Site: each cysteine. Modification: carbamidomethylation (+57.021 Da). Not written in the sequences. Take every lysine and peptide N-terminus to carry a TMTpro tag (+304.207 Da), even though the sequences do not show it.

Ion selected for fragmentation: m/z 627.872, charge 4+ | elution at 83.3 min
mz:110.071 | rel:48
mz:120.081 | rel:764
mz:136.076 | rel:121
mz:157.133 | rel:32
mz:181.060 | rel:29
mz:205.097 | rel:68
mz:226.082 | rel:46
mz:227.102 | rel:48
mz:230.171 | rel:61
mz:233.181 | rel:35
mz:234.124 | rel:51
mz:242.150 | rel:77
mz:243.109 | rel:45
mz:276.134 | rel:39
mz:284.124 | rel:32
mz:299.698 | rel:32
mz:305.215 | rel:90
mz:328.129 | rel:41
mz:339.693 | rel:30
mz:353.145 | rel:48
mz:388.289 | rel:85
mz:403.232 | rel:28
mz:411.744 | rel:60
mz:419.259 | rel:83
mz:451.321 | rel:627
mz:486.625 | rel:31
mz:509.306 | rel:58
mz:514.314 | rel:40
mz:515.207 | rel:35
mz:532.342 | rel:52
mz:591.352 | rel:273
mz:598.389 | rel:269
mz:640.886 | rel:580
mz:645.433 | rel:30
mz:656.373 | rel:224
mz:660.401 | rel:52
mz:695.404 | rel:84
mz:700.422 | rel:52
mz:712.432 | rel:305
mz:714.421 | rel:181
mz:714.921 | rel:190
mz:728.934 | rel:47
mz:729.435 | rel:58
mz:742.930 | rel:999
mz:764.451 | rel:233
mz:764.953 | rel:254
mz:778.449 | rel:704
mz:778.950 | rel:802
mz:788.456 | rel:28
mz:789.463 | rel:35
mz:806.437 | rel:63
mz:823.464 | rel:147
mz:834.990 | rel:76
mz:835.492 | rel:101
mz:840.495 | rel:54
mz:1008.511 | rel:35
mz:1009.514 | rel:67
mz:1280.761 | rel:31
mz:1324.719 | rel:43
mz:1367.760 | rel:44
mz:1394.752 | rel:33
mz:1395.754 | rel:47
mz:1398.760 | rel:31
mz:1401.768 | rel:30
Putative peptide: ALRPPTSPGVFGALQNFK
Confidence: 0.99
PTMs: only the fixed ones | Elemental formula: C104[13C]14H188N26[15N]4O29 | Theoretical neutral mass: 2507.4510 Da | Intensity explained: 74% | Bonds covered: 11 of 17 | Protein: Lysine-specific demethylase PHF2 (PHF2, O75151) | Protein's organism: Homo sapiens
Assignments: 120.081 [F immonium] | 205.097 [internal FG] | 242.150 [internal LQ] | 243.109 [internal QN] | 276.134 [internal FGA] | 299.698 [y2 2+] | 305.215 [intact tag] | 451.321 [y1] | 514.314 [b7 2+] | 591.352 [b9 2+] | 598.389 [y2] | 640.886 [b10 2+] | 645.433 [b3] | 695.404 [y3-NH3] | 712.432 [y3] | 714.421 [b11 2+] | 714.921 [b11 2+ iso1] | 742.930 [b12 2+] | 778.449 [b13 2+] | 778.950 [b13 2+ iso1] | 823.464 [y4-NH3] | 834.990 [b14 2+] | 835.492 [b14 2+ iso1] | 840.495 [y4] | 1280.761 [b10] | 1367.760 [y10-NH3]

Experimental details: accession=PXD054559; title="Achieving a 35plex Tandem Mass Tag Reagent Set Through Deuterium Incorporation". Sampled organism(s): Homo sapiens. Sample conditions: material: cells. The protease used was trypsin. Frag. method: HCD.